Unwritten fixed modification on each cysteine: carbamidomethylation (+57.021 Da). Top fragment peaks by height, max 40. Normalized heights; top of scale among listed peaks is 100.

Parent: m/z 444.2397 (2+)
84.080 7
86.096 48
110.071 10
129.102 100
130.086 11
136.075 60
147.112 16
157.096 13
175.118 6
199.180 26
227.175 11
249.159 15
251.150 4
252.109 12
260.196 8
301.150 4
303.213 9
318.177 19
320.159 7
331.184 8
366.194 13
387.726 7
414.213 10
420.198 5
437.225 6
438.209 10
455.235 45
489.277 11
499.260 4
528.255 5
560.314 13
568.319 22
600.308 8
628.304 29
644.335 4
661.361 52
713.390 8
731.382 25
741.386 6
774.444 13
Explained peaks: 147.11: y1, 318.18: y3, 455.24: y4, 568.32: y5, 731.38: y6, 366.19: y6 2+, 157.10: b2, 320.16: b3, 130.09: y1-NH3, 301.15: y3-NH3, 437.23: y4-H2O, 438.21: y4-NH3, 129.10: a2, 251.15: internal IH, 252.11: internal HN, 414.21: internal YIH, 528.26: internal YIHN, 84.08: immonium K-NH3, 86.10: immonium L/I, 110.07: immonium H, 136.08: immonium Y
Candidates, best first:
#1 GVYIHNGK, almost certain, 99%
Share of listed intensity explained: 65%; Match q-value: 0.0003; Precursor neutral mass: 886.465 Da; Order not fixed by the main ion series: G1-V2, N6-G7
Likely interfering peptide: ILTAGEKR/2 at m/z 444.27, with 175.12: y1, 227.18: b2, 303.21: y2, 489.28: y4, 560.31: y5, 661.36: y6, 774.44: y7

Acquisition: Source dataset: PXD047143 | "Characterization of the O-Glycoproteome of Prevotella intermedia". Organism of origin: Prevotella intermedia ATCC 25611 = DSM 20706. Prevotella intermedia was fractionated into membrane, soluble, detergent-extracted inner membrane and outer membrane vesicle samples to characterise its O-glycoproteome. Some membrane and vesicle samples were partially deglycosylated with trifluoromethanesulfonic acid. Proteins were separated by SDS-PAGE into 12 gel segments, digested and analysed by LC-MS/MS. Experimental condition: strain: ATCC 25611. The proteins had been digested by trypsin. The spectra were recorded on Orbitrap Fusion Lumos.